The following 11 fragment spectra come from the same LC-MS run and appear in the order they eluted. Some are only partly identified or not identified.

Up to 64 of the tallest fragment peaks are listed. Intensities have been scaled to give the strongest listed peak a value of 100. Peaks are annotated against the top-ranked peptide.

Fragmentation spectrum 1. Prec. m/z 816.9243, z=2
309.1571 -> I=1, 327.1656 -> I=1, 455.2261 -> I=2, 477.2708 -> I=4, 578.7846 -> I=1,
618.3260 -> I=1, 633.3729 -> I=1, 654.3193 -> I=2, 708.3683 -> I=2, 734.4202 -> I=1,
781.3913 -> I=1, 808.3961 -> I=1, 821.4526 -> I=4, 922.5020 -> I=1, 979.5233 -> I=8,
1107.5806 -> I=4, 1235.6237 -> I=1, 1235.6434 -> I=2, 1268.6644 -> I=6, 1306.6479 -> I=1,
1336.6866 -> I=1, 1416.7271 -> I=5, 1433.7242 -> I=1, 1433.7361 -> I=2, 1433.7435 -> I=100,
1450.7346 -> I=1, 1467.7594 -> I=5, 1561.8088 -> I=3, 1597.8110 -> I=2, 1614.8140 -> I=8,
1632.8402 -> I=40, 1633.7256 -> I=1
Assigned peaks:
477.2708  y4+
633.3729  y5+
734.4202  y6+
821.4526  y7+
922.5020  y8+
979.5233  y9+
1107.5806  y10+
1235.6434  y11+
618.3260  y11++
1336.6866  y12+
1433.7361  y13+
1561.8088  y14+
654.3193  b6+
578.7846  b11++
1467.7594  b14+
1416.7271  y13-NH3+
708.3683  y13-H2O++
1235.6237  b12-H2O+
1450.7346  b14-NH3+
1632.8402  parent+
309.1571  int(QPT-H2O)
327.1656  int(QPT)
455.2261  int(QPTQ)
Proposed peptide: AQPTQQGTSTRPTIF - very high, 99%
Molecular formula: C70H113N21O24; Precursor mass error: +4.5 ppm; Matched intensity: 43%

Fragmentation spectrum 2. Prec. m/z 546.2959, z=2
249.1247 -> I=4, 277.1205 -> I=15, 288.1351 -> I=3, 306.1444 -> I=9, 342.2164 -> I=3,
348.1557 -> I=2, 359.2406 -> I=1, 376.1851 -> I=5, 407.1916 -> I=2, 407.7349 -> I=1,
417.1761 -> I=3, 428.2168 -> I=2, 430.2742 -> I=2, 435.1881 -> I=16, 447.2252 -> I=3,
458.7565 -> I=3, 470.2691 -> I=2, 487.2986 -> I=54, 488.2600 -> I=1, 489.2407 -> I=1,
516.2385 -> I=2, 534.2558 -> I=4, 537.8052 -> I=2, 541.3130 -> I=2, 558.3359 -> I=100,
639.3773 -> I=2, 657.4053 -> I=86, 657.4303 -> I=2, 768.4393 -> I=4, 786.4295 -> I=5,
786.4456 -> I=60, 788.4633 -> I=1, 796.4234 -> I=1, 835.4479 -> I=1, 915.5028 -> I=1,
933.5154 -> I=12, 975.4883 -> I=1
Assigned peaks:
359.2406  y3+
430.2742  y4+
487.2986  y5+
558.3359  y6+
657.4053  y7+
786.4456  y8+
933.5154  y9+
306.1444  b3+
435.1881  b4+
534.2558  b5+
342.2164  y3-NH3+
470.2691  y5-NH3+
541.3130  y6-NH3+
768.4393  y8-H2O+
915.5028  y9-H2O+
288.1351  b3-H2O+
417.1761  b4-H2O+
407.1916  a4+
249.1247  int(FE-CO)
277.1205  int(FE)
348.1557  int(AFE)
376.1851  int(FEV)
447.2252  int(AFEV)
Proposed peptide: SAFEVAGAIAR - very high, 99%
Molecular formula: C48H78N14O15; Precursor mass error: +0.1 ppm; Matched intensity: 94%

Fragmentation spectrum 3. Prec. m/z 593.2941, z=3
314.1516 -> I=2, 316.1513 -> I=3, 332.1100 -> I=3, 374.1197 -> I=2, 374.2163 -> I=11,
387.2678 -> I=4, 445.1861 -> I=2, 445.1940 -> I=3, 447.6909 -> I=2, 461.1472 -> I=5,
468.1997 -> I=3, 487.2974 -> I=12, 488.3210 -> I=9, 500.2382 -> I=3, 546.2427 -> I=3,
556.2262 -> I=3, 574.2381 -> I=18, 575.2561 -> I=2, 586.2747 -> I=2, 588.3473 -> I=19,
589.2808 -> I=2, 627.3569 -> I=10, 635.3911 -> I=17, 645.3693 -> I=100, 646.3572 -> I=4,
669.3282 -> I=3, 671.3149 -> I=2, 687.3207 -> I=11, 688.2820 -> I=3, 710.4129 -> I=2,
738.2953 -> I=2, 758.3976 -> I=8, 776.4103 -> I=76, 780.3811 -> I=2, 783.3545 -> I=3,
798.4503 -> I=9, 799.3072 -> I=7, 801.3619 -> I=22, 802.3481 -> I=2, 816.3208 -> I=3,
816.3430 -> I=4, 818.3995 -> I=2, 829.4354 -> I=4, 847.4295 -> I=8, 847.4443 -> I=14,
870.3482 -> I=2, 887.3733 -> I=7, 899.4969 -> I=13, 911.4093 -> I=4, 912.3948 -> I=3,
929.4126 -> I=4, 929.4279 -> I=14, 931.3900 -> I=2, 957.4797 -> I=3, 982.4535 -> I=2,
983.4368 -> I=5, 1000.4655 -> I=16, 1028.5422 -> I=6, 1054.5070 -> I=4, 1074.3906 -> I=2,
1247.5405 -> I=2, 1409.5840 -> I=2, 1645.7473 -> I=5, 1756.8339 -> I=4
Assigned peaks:
374.2163  y3+
487.2974  y4+
588.3473  y5+
645.3693  y6+
776.4103  y7+
847.4443  y8+
316.1513  b3+
445.1940  b4+
574.2381  b5+
687.3207  b6+
801.3619  b7+
929.4279  b8+
1000.4655  b9+
627.3569  y6-H2O+
758.3976  y7-H2O+
829.4354  y8-H2O+
1645.7473  y15-NH3+
556.2262  b5-H2O+
783.3545  b7-H2O+
911.4093  b8-H2O+
912.3948  b8-NH3+
982.4535  b9-H2O+
983.4368  b9-NH3+
546.2427  a5+
332.1100  int(SDE)
374.1197  int(DEE)
445.1861  int(NQAM)
Proposed peptide: ISDEELNQAMGTIAQR isolated at M+2 - very high, 99%
Molecular formula: C72H122N22O28S; Matched intensity: 70%

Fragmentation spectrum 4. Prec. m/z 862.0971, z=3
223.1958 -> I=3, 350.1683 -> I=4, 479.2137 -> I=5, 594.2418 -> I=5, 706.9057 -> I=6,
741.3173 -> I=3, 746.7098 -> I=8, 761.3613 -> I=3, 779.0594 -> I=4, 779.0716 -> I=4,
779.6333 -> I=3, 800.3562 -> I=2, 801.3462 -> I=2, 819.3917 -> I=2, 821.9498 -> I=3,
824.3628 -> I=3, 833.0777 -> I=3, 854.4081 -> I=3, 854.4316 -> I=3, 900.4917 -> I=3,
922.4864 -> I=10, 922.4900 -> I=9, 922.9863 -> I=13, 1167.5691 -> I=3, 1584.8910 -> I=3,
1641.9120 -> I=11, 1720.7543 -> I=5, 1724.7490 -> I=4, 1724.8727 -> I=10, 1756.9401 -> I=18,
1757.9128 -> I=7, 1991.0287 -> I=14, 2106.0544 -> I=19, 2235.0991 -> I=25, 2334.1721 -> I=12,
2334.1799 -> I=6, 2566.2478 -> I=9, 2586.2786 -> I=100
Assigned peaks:
706.9057  y12++
1584.8910  y14+
1641.9120  y15+
1756.9401  y16+
922.4864  y17++
1991.0287  y18+
2106.0544  y19+
2235.0991  y20+
2334.1721  y21+
1167.5691  y21++
833.0777  y22+++
350.1683  b3+
479.2137  b4+
594.2418  b5+
741.3173  b6+
922.9863  y17++ iso1
Proposed peptide: SYVEDFSN(deam)GTAGALC(cam)KRPWAVVR - moderate, 70%

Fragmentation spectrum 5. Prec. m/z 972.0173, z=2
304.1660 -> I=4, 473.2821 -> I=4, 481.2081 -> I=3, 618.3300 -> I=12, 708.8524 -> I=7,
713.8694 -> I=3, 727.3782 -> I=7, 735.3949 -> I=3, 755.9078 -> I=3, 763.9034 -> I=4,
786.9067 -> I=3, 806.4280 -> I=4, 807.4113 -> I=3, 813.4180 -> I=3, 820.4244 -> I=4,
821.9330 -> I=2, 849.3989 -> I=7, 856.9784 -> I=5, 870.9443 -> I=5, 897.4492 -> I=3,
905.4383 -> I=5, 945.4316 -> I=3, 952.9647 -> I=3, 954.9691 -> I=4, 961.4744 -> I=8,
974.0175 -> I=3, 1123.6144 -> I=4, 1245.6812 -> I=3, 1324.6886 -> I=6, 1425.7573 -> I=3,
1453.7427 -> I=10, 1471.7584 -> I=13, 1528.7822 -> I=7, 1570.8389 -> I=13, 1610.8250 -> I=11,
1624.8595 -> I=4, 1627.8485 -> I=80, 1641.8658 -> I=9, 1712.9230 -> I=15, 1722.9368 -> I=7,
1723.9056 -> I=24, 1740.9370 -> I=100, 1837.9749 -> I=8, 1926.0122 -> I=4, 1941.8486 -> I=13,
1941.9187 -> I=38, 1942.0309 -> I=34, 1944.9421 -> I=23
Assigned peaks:
820.4244  y8+
1123.6144  b10+
1324.6886  b12+
1471.7584  b13+
1570.8389  b14+
1627.8485  b15+
1740.9370  b16+
1837.9749  b17+
1453.7427  b13-H2O+
727.3782  b13-H2O++
1610.8250  b15-NH3+
1722.9368  b16-H2O+
1723.9056  b16-NH3+
304.1660  int(FVG)
Proposed peptide: VIRPDEVTNVNSFVGIPS - high, 90%
Molecular formula: C86H139N23O28; Precursor mass error: +2.1 ppm; Matched intensity: 54%

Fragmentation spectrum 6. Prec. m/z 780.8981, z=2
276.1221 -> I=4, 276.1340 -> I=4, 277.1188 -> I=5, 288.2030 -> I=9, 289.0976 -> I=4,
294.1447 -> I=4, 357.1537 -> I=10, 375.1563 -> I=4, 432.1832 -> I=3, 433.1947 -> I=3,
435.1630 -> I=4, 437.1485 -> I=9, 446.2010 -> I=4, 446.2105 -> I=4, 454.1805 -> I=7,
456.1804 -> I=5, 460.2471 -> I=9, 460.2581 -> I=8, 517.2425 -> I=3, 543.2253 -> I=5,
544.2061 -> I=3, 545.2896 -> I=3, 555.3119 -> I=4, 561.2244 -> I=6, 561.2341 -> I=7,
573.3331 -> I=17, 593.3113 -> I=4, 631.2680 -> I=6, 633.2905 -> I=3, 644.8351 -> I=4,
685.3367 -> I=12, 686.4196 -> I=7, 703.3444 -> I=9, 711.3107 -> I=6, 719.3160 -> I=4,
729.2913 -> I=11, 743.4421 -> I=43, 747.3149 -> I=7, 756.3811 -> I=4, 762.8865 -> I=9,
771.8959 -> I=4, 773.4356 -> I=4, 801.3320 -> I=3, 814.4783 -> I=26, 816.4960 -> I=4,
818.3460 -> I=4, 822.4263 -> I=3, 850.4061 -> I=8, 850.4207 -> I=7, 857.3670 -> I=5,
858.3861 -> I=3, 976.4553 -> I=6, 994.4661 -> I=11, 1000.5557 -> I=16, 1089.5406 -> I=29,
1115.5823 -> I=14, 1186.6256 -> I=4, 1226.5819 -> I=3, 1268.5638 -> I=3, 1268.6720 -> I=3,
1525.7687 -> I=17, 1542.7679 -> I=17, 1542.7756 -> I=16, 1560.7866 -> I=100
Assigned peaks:
288.2030  y2+
460.2471  y4+
573.3331  y5+
686.4196  y6+
743.4421  y7+
814.4783  y8+
1000.5557  y9+
1115.5823  y10+
1186.6256  y11+
446.2010  b4+
561.2341  b5+
747.3149  b6+
818.3460  b7+
357.1537  b3-H2O+
543.2253  b5-H2O+
729.2913  b6-H2O+
857.3670  b8-H2O+
719.3160  a6+
771.8959  parent-H2O++
1560.7866  parent+
Proposed peptide: WSTADWAGIIGDIR - very high, 99%
Molecular formula: C71H105N19O21; Precursor mass error: +5.4 ppm; Matched intensity: 52%

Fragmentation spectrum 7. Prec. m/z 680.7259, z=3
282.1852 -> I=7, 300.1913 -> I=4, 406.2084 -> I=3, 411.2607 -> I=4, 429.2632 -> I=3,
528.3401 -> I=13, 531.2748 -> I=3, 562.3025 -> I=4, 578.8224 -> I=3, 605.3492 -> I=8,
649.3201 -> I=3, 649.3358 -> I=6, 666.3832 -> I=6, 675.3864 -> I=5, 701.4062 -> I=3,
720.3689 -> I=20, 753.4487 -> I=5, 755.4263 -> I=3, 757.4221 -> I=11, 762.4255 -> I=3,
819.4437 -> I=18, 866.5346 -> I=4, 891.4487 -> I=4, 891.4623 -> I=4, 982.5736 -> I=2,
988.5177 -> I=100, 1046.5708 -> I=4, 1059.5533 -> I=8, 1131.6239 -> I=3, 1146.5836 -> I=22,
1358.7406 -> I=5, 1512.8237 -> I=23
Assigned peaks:
605.3492  y5+
720.3689  y6+
819.4437  y7+
1046.5708  y10+
1512.8237  y14+
429.2632  b4+
528.3401  b5+
753.4487  b7+
866.5346  b8+
982.5736  y10-CH4SO+
411.2607  b4-H2O+
Proposed peptide: TLTLVPQLQGGLVDGM(ox)ILR - high, 90%
Molecular formula: C90H158N24O27S; Precursor mass error: +5.4 ppm; Matched intensity: 33%

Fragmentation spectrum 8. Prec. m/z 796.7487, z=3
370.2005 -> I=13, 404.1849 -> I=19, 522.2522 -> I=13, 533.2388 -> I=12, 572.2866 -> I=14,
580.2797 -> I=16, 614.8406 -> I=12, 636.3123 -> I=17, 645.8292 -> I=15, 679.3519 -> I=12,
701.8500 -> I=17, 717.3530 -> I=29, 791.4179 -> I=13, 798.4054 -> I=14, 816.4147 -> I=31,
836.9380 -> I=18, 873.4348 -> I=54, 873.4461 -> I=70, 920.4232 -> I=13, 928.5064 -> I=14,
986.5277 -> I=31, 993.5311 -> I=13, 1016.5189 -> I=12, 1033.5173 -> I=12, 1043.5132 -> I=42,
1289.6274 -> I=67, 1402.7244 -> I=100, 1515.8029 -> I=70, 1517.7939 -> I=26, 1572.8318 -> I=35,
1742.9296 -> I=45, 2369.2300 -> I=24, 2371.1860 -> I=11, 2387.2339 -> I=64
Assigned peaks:
404.1849  y3+
533.2388  y4+
717.3530  y6+
816.4147  y7+
873.4461  y8+
986.5277  y9+
580.2797  b4+
920.4232  b7+
1033.5173  b8+
1289.6274  b10+
1402.7244  b11+
701.8500  b11++
1515.8029  b12+
1572.8318  b13+
1742.9296  b15+
928.5064  b16++
798.4054  y7-H2O+
572.2866  b9-H2O++
636.3123  b10-H2O++
Proposed peptide: EFFRDPQLQQLIGVALENN(deam)R - low, 60%; or EFFRDPQLQQLIGVALEN(deam)NR - very low, 35%
The peaks do not settle the modification site.

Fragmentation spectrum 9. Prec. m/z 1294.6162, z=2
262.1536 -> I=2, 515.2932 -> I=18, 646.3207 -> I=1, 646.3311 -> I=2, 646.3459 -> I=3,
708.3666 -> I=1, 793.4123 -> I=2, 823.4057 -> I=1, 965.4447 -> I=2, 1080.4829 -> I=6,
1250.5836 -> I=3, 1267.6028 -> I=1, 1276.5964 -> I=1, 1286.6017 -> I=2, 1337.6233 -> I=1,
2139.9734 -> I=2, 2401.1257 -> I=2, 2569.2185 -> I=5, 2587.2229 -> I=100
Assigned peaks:
262.1536  y2+
515.2932  y5+
646.3311  y6+
793.4123  y7+
965.4447  y9+
1080.4829  y10+
1250.5836  y12+
2401.1257  y22+
708.3666  b6+
823.4057  b7+
1337.6233  b12+
2587.2229  parent+
Proposed peptide: VSLFFNDSDQLAGLN(deam)GDFMPGVSR isolated at M+1 - high, 90%
Molecular formula: C114H171N29O38S; Matched intensity: 90%

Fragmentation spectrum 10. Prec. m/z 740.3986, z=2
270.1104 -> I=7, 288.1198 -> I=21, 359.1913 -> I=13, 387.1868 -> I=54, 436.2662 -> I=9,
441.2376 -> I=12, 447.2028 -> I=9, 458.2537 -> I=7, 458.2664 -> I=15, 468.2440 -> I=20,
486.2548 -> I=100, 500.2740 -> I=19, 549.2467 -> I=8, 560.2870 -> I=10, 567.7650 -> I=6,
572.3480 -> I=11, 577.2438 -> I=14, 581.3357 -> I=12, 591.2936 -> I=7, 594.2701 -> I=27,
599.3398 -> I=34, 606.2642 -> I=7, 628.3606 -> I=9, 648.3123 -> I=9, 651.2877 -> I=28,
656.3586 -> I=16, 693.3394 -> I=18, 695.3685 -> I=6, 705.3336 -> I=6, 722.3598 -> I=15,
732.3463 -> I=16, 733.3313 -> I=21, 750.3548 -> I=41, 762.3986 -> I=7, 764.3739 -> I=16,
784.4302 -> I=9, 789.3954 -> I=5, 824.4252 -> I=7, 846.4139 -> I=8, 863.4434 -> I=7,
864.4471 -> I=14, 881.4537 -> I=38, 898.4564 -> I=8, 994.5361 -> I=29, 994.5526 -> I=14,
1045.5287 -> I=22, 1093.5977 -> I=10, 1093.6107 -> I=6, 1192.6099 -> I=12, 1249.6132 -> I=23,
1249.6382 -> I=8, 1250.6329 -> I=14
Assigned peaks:
824.4252  y8+
881.4537  y9+
994.5361  y10+
1093.5977  y11+
288.1198  b3+
387.1868  b4+
486.2548  b5+
599.3398  b6+
656.3586  b7+
784.4302  b9+
898.4564  b10+
1045.5287  b11+
1192.6099  b12+
1249.6132  b13+
270.1104  b3-H2O+
468.2440  b5-H2O+
581.3357  b6-H2O+
695.3685  b8-H2O+
359.1913  a4+
628.3606  a7+
Proposed peptide: ASEVVIGGANFFGVL - very high, 99%
Molecular formula: C69H106N16O20; Precursor mass error: +3.9 ppm; Matched intensity: 52%

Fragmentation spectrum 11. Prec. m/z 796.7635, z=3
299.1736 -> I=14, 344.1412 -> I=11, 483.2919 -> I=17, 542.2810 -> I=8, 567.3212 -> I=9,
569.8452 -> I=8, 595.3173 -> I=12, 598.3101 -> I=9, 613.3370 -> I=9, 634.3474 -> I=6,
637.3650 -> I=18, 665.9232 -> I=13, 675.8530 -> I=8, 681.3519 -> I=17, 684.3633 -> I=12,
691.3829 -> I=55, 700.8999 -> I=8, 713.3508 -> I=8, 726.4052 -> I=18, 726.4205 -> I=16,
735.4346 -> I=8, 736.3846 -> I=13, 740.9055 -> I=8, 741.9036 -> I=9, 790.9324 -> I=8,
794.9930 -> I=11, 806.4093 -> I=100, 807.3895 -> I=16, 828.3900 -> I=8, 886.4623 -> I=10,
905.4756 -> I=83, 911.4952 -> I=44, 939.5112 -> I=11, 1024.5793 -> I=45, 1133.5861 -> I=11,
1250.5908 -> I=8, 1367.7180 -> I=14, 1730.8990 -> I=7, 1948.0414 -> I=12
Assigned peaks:
691.3829  y7+
806.4093  y8+
905.4756  y9+
1133.5861  y11+
681.3519  y13++
1730.8990  y17+
299.1736  b3+
483.2919  b5+
726.4205  b8+
911.4952  b10+
1024.5793  b11+
1367.7180  b14+
567.3212  b6-NH3+
637.3650  b7-H2O+
1948.0414  b20-H2O+
Proposed peptide: LGQLATAAGQLLDDLVDGTIAAMK isolated at M+3 - very high, 99%
Molecular formula: C103H177N27O35S; Matched intensity: 66%

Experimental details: Cleaved with trypsin. Source instrument: timsTOF HT.